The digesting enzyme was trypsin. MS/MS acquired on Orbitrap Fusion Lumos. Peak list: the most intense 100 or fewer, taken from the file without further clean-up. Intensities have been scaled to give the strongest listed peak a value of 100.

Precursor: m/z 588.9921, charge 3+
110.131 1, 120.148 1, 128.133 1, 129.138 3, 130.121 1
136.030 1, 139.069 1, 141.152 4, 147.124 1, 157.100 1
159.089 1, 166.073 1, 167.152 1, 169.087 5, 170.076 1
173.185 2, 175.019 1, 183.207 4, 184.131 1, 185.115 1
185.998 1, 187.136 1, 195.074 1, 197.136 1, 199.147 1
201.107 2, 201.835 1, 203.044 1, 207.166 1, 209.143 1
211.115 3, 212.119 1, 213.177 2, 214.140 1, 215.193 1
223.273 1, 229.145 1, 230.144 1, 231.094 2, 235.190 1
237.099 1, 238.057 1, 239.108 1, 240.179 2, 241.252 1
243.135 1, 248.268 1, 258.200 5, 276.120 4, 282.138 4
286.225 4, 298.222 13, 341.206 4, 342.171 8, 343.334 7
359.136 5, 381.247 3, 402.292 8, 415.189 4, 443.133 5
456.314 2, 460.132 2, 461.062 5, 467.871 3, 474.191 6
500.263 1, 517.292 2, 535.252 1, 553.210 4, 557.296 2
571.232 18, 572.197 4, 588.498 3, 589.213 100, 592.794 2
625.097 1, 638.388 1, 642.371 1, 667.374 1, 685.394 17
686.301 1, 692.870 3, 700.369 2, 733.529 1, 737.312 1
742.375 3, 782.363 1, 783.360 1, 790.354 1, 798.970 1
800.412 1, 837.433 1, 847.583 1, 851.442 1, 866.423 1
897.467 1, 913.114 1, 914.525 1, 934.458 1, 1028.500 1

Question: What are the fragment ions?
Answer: 402.29 -> y3, 517.29 -> y4, 685.39 -> y6, 800.41 -> y7, 1028.50 -> y9, 592.79 -> y11(2+), 692.87 -> y13(2+), 742.38 -> y14(2+), 798.97 -> y15(2+), 381.25 -> b4, 638.39 -> b7, 500.26 -> y4-NH3, 667.37 -> y6-H2O, 897.47 -> y8-NH3

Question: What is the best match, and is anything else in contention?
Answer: APIVTVGVNNDPADVRK
Confidence: confident

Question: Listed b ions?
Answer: b4 and b7.

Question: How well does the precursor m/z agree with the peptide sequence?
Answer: Computed m/z 588.9916, giving +0.8 ppm error.

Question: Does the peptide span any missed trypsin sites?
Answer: Total missed: 1 (after R16).